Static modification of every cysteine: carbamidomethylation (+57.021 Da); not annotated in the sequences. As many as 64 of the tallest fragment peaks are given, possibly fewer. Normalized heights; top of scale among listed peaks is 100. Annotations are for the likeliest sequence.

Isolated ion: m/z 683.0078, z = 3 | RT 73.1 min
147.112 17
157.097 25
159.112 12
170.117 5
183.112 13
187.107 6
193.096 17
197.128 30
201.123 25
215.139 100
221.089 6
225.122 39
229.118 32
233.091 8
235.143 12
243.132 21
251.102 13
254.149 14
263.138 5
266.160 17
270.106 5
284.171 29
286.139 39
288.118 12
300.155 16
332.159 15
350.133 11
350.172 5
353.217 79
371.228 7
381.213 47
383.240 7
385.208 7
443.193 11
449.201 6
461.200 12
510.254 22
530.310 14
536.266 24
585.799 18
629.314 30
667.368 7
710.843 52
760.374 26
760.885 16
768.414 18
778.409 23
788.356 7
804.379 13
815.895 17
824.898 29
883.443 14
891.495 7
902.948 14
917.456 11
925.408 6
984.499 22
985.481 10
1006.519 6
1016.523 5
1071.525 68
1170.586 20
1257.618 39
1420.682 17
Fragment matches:
* 147.11 = y1
* 157.10 = internal GV
* 159.11 = internal SV-28
* 187.11 = internal SV
* 201.12 = internal VE-28
* 215.14 = a2
* 225.12 = b2-18
* 229.12 = internal VE
* 233.09 = internal YS-18
* 235.14 = internal VY-28
* 243.13 = b2
* 251.10 = internal YS
* 263.14 = internal VY
* 266.16 = y2-18
* 284.17 = y2
* 286.14 = internal GVE
* 300.16 = b3
* 332.16 = internal VYS-18
* 350.17 = internal VYS
* 381.21 = b4-18
* 383.24 = y3
* 385.21 = internal GVEV
* 510.25 = b5-18
* 530.31 = y4
* 536.27 = y9^2
* 585.80 = y10^2
* 629.31 = y11^2
* 667.37 = y5
* 710.84 = y12^2
* 760.37 = y13^2
* 768.41 = y6
* 815.90 = y14-18^2
* 824.90 = y14^2
* 883.44 = y7
* 902.95 = y16^2
* 984.50 = y8
* 1071.53 = y9
* 1170.59 = y10
* 1257.62 = y11
* 1420.68 = y12
Likeliest peptide: ELGVEVYSVSTDTHFVHK
Posterior probability: 99%
PTMs: none | Formula: C92H139N23O30 | Mass error: -2.1 ppm | Organism: Bacillus subtilis | Measured neutral mass: 2046.002 Da | Order not fixed by the main ion series: E1-L2

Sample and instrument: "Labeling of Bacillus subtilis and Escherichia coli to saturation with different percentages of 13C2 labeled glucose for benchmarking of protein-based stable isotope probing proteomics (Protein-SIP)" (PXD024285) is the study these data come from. Species listed for the study: Escherichia coli and Bacillus subtilis subsp. subtilis 6051-HGW. Sample conditions: strain: ATCC 6051; material: cells; medium: Bacillus minimal medium with glucose; treatment: glucose-2-13C labeling; dose: 0% 13C2 glucose (natural abundance). Protein cleavage by trypsin. Peptides were fragmented with HCD and the spectra were recorded on Q Exactive Plus.